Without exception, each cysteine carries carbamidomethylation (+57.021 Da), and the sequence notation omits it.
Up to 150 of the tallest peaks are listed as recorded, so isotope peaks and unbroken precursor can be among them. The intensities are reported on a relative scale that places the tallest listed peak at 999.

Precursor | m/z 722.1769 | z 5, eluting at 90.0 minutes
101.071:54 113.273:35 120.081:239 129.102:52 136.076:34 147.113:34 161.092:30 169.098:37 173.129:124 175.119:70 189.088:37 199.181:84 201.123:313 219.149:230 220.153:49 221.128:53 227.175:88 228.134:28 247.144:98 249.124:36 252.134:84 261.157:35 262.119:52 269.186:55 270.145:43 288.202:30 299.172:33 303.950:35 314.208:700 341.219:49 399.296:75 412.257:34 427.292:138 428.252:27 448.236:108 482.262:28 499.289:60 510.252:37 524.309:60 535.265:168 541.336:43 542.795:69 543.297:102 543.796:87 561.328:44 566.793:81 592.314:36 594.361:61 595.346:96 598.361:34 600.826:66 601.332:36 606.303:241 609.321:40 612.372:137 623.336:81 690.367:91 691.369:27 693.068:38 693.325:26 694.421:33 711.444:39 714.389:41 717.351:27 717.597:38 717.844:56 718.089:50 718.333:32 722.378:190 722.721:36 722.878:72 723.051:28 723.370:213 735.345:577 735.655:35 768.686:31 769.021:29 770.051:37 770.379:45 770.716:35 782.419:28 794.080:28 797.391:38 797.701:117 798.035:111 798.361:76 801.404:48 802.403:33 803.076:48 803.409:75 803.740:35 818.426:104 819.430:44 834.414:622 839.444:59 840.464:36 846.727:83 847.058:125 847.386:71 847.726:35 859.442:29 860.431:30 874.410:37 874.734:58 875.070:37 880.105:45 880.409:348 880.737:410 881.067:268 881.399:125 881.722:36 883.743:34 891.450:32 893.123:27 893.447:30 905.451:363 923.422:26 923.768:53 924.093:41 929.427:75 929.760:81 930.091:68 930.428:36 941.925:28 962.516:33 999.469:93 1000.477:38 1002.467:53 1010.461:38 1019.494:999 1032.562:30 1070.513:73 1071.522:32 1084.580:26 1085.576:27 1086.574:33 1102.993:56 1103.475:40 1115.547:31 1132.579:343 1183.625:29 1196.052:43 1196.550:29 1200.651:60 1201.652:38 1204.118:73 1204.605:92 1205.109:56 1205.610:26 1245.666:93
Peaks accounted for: 147.113 y1+, 448.236 y4+, 561.328 y5+, 690.367 y6+, 818.426 y7+, 1032.562 y9+, 1200.651 y11+, 600.826 y11++, 189.088 b2+, 834.414 b15++, 1019.494 b18++, 770.051 b21+++, 1204.118 b22++, 803.076 b22+++, 129.102 y1-H2O+, 801.404 y7-NH3+, 1085.576 y10-H2O+, 1086.574 y10-NH3+, 543.297 y10-H2O++, 1183.625 y11-NH3+, 592.314 y11-NH3++, 161.092 a2+, 101.071 Imm-Q, 543.796 y10-H2O++ isotope, 601.332 y11++ isotope, 691.369 y6+ isotope, 770.379 b21+++ isotope, 770.716 b21+++ 2nd isotope, 802.403 y7-NH3+ isotope, 803.409 b22+++ isotope, 803.740 b22+++ 2nd isotope, 819.430 y7+ isotope, 1201.652 y11+ isotope
Ranking: {"STQGAEEVLKTHEEQLKEAQAVPATLQELEATK": "strong, 90%"}
Mods: none
Elemental formula: C154H256N42O57
Calculated monoisotopic mass: 3605.8424 Da
Mass error: +1.6 ppm
Cleavages seen: 11 of 32
Protein's organism: Mus musculus
Likely interfering peptide: GGFLACGPLYAYR, charge 2, m/z 722.86; its peaks: 175.119 y1+, 262.119 b3+, 782.419 y6+, 839.444 y7+, 999.469 y8+, 1070.513 y9+

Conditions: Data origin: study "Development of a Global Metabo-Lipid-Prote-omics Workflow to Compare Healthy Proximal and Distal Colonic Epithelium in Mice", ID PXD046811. Sample: Mus musculus. Sample details: genotype: wild type; health: healthy. The peptides come from proteins digested with trypsin. These are HCD spectra acquired on Q Exactive HF-X.